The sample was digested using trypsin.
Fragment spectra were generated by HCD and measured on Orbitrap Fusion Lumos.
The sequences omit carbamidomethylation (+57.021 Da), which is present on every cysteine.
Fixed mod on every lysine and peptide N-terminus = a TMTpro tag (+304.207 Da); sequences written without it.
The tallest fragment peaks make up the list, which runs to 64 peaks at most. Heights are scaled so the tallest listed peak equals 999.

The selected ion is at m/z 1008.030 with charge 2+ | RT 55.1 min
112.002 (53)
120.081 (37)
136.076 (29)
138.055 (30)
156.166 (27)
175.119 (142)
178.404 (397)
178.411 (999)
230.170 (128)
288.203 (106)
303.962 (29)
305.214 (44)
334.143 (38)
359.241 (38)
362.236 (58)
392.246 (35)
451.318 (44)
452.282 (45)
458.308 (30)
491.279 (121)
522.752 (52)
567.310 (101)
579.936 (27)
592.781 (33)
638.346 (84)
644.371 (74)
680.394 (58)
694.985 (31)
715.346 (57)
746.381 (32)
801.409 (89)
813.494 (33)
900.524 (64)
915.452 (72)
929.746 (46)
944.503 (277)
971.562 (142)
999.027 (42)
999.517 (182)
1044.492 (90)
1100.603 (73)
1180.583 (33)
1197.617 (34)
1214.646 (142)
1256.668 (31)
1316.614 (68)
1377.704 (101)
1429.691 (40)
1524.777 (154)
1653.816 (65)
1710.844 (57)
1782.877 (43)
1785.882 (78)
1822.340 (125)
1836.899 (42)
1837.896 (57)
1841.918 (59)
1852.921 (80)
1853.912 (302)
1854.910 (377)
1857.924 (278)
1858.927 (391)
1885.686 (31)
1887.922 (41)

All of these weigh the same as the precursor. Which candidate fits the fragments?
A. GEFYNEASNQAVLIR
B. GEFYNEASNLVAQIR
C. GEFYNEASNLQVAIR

Pick C, GEFYNEASNLQVAIR. Totals of matched b and y ions: 17 for A, 18 for B and 20 for C.

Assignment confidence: secure
Peak assignments:
| m/z | ion |
|---|---|
| 120.08 | imm. F |
| 136.08 | imm. Y |
| 175.12 | y1 |
| 288.20 | y2 |
| 305.21 | cleaved tag |
| 359.24 | y3 |
| 362.24 | b1 |
| 458.31 | y4 |
| 491.28 | b2 |
| 638.35 | b3 |
| 801.41 | b4 |
| 813.49 | y7 |
| 900.52 | y8 |
| 915.45 | b5 |
| 971.56 | y9 |
| 999.03 | precursor-H2O++ |
| 999.52 | precursor-NH3++ |
| 1044.49 | b6 |
| 1100.60 | y10 |
| 1197.62 | y11-NH3 |
| 1214.65 | y11 |
| 1316.61 | b9 |
| 1377.70 | y12 |
| 1429.69 | b10 |
| 1524.78 | y13 |
| 1653.82 | y14 |